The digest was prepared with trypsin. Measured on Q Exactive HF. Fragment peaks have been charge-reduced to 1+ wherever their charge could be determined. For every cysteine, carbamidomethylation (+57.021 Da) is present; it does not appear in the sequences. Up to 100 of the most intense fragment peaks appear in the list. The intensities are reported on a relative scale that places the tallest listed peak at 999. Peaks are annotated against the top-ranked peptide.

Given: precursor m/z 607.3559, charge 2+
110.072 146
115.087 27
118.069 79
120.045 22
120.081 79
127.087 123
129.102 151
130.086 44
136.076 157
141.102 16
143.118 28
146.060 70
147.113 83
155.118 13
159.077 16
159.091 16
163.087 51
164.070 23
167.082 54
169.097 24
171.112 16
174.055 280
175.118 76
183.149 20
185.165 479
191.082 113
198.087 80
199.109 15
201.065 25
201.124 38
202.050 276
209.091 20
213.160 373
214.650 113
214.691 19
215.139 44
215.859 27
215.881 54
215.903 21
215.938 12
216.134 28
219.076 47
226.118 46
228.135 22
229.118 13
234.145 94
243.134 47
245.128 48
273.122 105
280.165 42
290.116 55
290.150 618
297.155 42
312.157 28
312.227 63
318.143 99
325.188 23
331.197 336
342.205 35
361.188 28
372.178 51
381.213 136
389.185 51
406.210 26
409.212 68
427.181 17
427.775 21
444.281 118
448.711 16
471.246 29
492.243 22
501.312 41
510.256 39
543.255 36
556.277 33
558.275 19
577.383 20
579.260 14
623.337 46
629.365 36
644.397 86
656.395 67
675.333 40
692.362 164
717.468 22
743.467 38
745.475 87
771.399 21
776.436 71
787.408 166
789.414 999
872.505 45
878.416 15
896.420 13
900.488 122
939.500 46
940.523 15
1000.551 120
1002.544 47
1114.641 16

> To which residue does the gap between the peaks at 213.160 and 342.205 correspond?
Peak-to-peak difference 129.045; matches glutamate (E), residue mass 129.043.

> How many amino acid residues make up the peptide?
A total of 11 residues.

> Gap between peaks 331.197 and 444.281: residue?
The residue mass of leucine or isoleucine (L/I) is 113.084, which matches the gap of 113.084.

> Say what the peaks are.
147.113 -> y1 +K, 234.145 -> y2 +S, 331.197 -> y3 +P, 444.281 -> y4 +L, 644.397 -> y6 +SI, 743.467 -> y7 +V, 872.505 -> y8 +E, 1114.641 -> y10 +LE, 213.160 -> b2 +VL, 342.205 -> b3 +E, 471.246 -> b4 +E, 129.102 -> y1-18, 130.086 -> y1-17, 216.134 -> y2-18, 185.165 -> a2, 372.178 -> internal LEE

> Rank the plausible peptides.
VLEEVSILPSK [confident, 99%]

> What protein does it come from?
40S ribosomal protein S17 (LOC100846322, I1I4T0), residues 34 to 44.